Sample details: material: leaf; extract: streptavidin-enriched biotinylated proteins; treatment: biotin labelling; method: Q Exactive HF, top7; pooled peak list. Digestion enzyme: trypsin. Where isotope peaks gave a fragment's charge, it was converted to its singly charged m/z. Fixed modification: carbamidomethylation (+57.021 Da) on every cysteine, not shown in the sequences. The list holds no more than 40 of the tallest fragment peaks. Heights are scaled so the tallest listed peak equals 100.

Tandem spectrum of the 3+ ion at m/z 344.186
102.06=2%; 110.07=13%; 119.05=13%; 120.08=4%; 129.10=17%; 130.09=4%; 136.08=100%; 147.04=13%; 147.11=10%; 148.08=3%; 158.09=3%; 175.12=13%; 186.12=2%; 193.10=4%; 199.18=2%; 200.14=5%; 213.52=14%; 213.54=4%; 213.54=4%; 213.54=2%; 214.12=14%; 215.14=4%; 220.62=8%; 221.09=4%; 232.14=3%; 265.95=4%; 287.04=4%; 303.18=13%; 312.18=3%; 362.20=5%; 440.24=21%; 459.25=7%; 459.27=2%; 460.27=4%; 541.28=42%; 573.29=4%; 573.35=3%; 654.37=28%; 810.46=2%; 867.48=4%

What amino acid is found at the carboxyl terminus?
Arginine, written R.

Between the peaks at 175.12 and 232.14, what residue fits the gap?
The interval measures 57.02 and matches glycine (G), residue mass 57.02.

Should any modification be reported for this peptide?
The answer is no.

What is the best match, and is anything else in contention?
YGGVLTHAGR
Reliability: 99%

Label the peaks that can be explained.
immonium H at 110.07; immonium Y at 136.08; y1-17 at 158.09; y1 at 175.12; a2 at 193.10; int(GGV) at 214.12; int(LT) at 215.14; y4^2 at 220.62; b2 at 221.09; y2 at 232.14; y3 at 303.18; y4 at 440.24; y5 at 541.28; y6 at 654.37; y8 at 810.46; y9 at 867.48

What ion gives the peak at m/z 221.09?
At m/z 221.09 the ion is b2, which denotes the first 2 residues (YG), charge 1+.